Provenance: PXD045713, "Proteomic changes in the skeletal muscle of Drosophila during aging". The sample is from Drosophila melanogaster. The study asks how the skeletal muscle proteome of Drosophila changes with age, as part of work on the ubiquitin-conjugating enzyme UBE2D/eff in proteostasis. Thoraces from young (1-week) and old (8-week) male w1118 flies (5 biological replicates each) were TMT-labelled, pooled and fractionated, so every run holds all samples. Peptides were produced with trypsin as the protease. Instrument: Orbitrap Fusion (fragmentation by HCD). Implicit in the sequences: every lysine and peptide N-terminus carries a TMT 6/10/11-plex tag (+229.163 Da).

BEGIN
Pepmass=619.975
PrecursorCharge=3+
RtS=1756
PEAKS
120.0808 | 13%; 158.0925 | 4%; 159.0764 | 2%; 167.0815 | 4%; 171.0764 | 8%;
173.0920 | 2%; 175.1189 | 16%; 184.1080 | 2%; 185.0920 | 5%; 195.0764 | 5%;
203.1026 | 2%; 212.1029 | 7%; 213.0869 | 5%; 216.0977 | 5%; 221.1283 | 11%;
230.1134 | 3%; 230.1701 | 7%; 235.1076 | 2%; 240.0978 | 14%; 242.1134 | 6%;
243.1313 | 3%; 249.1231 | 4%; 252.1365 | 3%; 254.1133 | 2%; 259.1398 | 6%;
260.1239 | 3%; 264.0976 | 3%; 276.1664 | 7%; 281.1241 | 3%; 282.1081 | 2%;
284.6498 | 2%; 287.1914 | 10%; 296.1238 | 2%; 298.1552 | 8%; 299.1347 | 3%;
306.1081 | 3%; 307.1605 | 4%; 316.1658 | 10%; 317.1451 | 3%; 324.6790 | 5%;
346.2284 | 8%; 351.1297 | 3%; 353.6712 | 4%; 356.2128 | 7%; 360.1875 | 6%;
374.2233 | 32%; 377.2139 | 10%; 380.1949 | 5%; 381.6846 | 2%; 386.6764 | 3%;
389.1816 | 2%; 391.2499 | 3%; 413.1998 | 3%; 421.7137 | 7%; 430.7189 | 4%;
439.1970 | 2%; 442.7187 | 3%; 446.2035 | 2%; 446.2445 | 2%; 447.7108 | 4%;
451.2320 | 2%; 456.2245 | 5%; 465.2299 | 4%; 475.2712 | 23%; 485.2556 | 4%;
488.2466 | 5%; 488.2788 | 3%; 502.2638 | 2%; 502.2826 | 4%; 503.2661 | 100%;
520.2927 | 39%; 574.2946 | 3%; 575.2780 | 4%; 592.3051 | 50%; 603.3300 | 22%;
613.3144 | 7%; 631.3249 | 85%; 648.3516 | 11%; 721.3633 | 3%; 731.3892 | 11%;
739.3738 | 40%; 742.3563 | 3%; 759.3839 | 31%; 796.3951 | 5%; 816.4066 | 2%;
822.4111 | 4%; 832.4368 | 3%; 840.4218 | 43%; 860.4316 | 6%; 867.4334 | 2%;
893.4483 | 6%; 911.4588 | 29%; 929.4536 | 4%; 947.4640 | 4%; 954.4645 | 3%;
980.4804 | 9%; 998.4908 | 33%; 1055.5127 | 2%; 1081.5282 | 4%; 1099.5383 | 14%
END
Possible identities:
#1 GSEQQTSATFSQTTR (99%)
Monoisotopic mass: 1856.9067 Da
Matched intensity: 77%
Cleavages seen: 13 of 14
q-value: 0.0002
Taxon: Drosophila melanogaster
Neutral mass: 1856.903 Da
Peak identities:
503.2661 → b3
631.3249 → b4
592.3051 → y5
840.4218 → y7
739.3738 → y6
998.4908 → y9
374.2233 → b2
759.3839 → b5
911.4588 → y8
475.2712 → a3
603.3300 → a4
175.1189 → y1
1099.5383 → y10
120.0808 → immonium F
221.1283 → internal TF-28
731.3892 → a5
287.1914 → b1
377.2139 → y3
980.4804 → y9-18
346.2284 → a2
356.2128 → b2-18
613.3144 → b4-18
212.1029 → internal QT-18
230.1701 → tag ion
276.1664 → y2
242.1134 → internal TSA-18
893.4483 → y8-18
860.4316 → b6
360.1875 → y3-17
259.1398 → y2-17
216.0977 → internal SQ
185.0920 → internal TT-18
488.2466 → y4-17
158.0925 → y1-17
249.1231 → internal TF
575.2780 → y5-17
929.4536 → b7-18
485.2556 → b3-18
822.4111 → y7-18
947.4640 → b7
1081.5282 → y10-18
260.1239 → internal TSA
299.1347 → internal QTS-18
742.3563 → b5-17
721.3633 → y6-18
574.2946 → y5-18
832.4368 → a6
317.1451 → internal QTS
230.1134 → internal QT
173.0920 → internal AT
159.0764 → internal SA
203.1026 → internal TT
235.1076 → internal FS